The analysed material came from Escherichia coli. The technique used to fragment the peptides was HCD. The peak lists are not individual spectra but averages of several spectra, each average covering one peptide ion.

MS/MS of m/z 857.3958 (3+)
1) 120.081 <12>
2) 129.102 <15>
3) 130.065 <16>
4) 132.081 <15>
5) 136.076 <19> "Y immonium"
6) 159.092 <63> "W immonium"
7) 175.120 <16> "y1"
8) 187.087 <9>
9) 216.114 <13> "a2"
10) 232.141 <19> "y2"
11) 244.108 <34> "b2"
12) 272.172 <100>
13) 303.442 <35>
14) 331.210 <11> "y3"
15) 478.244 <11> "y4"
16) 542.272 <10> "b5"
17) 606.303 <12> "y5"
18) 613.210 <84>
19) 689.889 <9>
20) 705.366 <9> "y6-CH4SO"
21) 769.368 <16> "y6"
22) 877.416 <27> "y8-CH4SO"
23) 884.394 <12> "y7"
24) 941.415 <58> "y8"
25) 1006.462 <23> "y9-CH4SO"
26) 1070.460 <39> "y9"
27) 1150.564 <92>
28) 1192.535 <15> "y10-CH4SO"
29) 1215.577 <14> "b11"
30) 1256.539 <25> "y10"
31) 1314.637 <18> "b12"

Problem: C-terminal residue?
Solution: R, that is, arginine.

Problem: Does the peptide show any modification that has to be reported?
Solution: Yes, as follows: oxidation on M19.

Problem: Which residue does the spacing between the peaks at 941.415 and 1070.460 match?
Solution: The spacing of 129.045 matches glutamate (E), whose residue mass is 129.043.

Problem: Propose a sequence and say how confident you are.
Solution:
1. GWANLNTKDTNVWEGDYQM[+15.9949]VGR (prob. 0.99)

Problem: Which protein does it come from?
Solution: LPS-assembly protein LptD (lptD, P31554), residues 124 to 145.

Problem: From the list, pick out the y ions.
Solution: y1, y2, y3, y4, y5, y6, y7, y8, y9 and y10.